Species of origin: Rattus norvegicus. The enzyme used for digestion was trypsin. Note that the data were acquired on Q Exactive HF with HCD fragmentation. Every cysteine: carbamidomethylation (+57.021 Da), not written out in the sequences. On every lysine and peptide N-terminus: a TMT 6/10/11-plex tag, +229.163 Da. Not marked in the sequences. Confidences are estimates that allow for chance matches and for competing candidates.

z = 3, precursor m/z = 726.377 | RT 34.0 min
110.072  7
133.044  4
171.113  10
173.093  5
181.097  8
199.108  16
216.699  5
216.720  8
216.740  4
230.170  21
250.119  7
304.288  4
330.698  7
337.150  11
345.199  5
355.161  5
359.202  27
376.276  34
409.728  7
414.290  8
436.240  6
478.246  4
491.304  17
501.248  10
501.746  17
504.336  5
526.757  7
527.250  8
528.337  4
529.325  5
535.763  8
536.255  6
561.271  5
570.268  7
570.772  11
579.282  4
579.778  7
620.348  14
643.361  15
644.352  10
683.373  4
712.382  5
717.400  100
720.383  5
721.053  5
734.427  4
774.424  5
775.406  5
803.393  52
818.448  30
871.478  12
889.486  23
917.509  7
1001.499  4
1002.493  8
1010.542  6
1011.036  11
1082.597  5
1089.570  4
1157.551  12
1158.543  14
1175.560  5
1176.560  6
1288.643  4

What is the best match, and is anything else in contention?
AINDCPTSSLATPEDK 99%

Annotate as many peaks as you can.
C(cam) immonium (133.04), internal-PT-CO (171.11), internal-AT (173.09), internal-PT-H2O (181.10), internal-PT (199.11), intact tag (230.17), y4++ (359.20), y1 (376.28), y5++ (409.73), b2 (414.29), y6-H2O++ (436.24), y2 (491.30), b3 (528.34), y3 (620.35), b4 (643.36), y4 (717.40), parent-H2O+++ (720.38), b5 (803.39), y5 (818.45), y6-H2O (871.48), y6 (889.49), b7 (1001.50), b9-H2O (1157.55), b9-NH3 (1158.54), b9 (1175.56), b9 iso1 (1176.56), b10 (1288.64)

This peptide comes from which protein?
Prolactin (Prl, P01237), residues 81 to 96; number of other genes with the same peptide: 1.

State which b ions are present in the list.
b2, b3, b4, b5, b7, b9 and b10.

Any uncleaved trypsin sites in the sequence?
Zero missed sites.